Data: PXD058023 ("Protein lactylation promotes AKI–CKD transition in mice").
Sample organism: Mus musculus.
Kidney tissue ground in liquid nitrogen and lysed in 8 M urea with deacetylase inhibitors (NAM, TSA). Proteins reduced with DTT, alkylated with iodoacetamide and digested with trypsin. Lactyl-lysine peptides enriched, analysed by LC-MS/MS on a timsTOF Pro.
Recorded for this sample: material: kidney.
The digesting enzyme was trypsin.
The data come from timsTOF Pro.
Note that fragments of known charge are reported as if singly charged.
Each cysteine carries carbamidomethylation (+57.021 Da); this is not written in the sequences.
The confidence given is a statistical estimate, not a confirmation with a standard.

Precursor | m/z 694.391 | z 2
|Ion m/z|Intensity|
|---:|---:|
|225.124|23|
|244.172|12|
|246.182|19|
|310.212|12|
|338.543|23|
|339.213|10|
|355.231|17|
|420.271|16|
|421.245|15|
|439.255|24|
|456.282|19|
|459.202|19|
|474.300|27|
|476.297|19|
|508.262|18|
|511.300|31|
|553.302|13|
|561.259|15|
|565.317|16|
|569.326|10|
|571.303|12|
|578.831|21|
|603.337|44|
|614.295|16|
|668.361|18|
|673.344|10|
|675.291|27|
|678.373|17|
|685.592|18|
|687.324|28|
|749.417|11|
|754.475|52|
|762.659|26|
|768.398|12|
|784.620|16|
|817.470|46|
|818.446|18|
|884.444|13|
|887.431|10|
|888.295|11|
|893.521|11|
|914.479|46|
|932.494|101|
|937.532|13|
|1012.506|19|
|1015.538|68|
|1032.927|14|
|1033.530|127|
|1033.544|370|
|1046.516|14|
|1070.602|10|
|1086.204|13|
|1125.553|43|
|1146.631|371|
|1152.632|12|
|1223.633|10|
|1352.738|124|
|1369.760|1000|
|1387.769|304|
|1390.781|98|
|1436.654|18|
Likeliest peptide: QIITDK(hib)EDLVK
Conf.: probable, 90%
Other possibilities: none
Modifications: hydroxyisobutyrylation on K6
Intensity explained: 44%
Bonds covered: 7 of 10
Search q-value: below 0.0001
From protein: Vacuolar protein sorting-associated protein 37A (Vps37a, Q8CHS8)
Location: 264-274
Stretches of unproven order: Q1-I2, D8-L9, V10-K11
Ion assignments:
- y2, 246.182
- y4, 474.300
- y5, 603.337
- y6, 817.470
- y7, 932.494
- y8, 1033.544
- y9, 1146.631
- b3, 355.231
- b4, 456.282
- b5, 571.303
- b7, 914.479
- y8-H2O, 1015.538
- y8-H2O++, 508.262
- b2-NH3, 225.124
- b4-NH3, 439.255
- b5-H2O, 553.302
- b9-NH3, 1125.553
- p, 1387.769